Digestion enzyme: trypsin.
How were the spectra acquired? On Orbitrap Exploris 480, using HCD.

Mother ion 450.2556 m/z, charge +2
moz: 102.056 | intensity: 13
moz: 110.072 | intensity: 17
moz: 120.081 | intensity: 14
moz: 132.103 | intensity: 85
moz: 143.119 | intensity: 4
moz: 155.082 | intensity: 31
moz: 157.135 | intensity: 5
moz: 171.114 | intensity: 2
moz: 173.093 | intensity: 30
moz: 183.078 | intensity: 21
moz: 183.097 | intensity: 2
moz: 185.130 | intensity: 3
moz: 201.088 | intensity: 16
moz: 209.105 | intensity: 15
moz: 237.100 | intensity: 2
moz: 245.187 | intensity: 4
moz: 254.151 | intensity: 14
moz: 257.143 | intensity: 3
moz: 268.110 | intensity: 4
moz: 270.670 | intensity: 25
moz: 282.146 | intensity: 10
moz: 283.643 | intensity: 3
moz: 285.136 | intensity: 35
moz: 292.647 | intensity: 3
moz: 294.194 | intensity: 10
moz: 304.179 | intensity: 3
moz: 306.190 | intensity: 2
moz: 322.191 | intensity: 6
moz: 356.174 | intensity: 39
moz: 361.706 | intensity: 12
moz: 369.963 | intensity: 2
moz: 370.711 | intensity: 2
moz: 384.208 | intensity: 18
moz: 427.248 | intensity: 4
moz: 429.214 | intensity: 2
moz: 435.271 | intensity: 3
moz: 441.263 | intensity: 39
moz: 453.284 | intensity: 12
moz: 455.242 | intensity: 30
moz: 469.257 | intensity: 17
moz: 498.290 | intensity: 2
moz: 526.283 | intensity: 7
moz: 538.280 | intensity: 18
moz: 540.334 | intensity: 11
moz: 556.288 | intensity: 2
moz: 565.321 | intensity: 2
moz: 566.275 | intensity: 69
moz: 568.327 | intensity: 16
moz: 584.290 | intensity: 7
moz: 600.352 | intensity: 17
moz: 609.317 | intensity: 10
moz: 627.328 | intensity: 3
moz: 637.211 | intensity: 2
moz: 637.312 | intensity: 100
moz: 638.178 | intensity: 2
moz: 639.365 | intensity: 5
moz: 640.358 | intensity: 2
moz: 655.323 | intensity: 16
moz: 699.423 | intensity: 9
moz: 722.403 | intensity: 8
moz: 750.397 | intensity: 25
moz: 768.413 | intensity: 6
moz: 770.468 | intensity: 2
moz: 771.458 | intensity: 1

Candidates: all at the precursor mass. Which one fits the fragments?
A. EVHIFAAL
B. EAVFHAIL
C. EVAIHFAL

Option: B; peptide: EAVFHAIL. The b and y ion matches total 3 for A, 11 for B and 4 for C.

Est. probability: 0.99
Peak identities: y1 at 132.103, y2 at 245.187, y4 at 453.284, y5 at 600.352, y6 at 699.423, y7 at 770.468, b2 at 201.088, b5 at 584.290, b5(2+) at 292.647, b6 at 655.323, b7 at 768.413, y4-H2O at 435.271, b2-H2O at 183.078, b3-H2O at 282.146, b4-H2O at 429.214, b5-H2O at 566.275, b5-H2O(2+) at 283.643, b6-H2O at 637.312, b7-H2O at 750.397, a1 at 102.056, a2 at 173.093, a5 at 556.288, a6 at 627.328, internal AV-CO at 143.119, internal AI-CO at 157.135, internal AV at 171.114, internal AI at 185.130, internal HA at 209.105, internal FH-CO at 257.143, internal FH at 285.136, internal HAI at 322.191, internal FHA at 356.174, internal VFH at 384.208, internal AVFH at 455.242, internal FHAI at 469.257, imm H at 110.072, imm F at 120.081